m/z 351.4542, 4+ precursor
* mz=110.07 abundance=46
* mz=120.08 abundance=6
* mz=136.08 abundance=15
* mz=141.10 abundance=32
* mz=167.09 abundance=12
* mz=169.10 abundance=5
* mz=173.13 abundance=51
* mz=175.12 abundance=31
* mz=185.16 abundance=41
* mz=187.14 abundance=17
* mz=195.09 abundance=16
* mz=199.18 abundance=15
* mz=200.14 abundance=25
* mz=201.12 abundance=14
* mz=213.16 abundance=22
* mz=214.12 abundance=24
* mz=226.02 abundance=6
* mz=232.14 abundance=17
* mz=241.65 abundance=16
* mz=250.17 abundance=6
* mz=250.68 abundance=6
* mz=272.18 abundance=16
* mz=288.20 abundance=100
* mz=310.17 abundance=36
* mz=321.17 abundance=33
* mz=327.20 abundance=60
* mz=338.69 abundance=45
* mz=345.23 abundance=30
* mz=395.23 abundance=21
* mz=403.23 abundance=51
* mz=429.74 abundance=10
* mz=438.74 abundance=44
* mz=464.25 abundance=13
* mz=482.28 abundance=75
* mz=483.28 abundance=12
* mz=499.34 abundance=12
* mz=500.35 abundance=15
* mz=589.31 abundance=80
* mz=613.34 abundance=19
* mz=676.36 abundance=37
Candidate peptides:
#1 IVNLSSLGHHLGR | 99%
Modifications: none; Formula: C61H103N21O17; Monoisotopic mass: 1401.7841 Da; Precursor mass error: +2.6 ppm; Explained intensity: 57%; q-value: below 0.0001; Order taken from the database: I1-V2, L4-S5
Ion assignments:
mz,ion
482.28,y4
327.20,b3
173.13,internal LS-CO
110.07,imm(H)
338.69,y6++
438.74,y8++
185.16,a2
676.36,y6
310.17,y5++
175.12,y1
345.23,y3
214.12,internal VN
213.16,b2
395.23,y7++
232.14,y2
195.09,internal GH
241.65,y4++
201.12,internal LS
167.09,internal GH-CO
429.74,y8-H2O++

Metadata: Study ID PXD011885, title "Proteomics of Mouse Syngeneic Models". Taxon: Mus musculus. The sample: strain: MC38; tumor type: colorectal cancer; extract: membrane-enriched fraction. Peptides were generated by digestion with trypsin. Acquisition details: instrument Q Exactive, fragmentation HCD.